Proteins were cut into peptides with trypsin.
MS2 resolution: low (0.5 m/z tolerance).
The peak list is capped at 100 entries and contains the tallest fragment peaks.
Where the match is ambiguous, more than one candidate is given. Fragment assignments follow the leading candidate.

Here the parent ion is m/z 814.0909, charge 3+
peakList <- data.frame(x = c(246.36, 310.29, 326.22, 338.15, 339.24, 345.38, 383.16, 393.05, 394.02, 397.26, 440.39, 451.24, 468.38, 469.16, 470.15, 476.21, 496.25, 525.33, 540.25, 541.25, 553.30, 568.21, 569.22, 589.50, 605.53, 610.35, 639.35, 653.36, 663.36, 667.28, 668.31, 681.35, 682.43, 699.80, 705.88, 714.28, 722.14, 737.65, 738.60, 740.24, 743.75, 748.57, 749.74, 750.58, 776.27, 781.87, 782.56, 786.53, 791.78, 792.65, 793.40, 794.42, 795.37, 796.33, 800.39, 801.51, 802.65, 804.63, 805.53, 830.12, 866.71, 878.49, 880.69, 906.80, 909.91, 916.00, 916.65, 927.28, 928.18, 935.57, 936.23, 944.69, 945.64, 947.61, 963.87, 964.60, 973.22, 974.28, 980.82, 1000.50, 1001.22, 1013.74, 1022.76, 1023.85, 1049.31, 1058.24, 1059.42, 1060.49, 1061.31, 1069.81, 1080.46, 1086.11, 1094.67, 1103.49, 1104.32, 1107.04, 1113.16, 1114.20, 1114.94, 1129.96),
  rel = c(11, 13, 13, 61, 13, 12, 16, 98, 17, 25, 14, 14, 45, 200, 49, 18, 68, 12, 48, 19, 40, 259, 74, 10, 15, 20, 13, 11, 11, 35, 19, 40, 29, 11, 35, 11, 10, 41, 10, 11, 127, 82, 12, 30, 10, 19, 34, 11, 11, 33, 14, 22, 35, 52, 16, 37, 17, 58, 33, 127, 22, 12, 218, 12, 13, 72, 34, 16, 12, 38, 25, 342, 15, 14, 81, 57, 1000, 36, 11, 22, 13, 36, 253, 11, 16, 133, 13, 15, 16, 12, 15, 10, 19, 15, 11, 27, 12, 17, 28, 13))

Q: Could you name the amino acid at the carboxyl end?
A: It is arginine (R).

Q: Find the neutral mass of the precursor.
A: M = (m/z − 1.00728) × 3 = 2439.251 Da.

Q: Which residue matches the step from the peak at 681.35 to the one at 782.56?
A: Delta = 101.21; match: threonine (T) (residue mass 101.05).

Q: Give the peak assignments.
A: 748.57: y(14)++, 830.12: y(15)++ +Y, 880.69: y(16)++ +T, 916.00: y(17)++ +A, 944.69: y(18)++ +G, 973.22: y(19)++ +G, 1022.76: y(20)++ +V, 1058.24: y(21)++ +A, 743.75: y(22)+++ +L, 397.26: b(4)+, 496.25: b(5)+ +V, 553.30: b(6)+ +G, 681.35: b(8)+ +GA, 782.56: b(9)+ +T, 963.87: y(19)-H2O++

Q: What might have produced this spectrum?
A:
1. VLLAVGGATYNNWSALANNAGAHR (confidence 99%)

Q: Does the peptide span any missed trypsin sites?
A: No missed cleavages.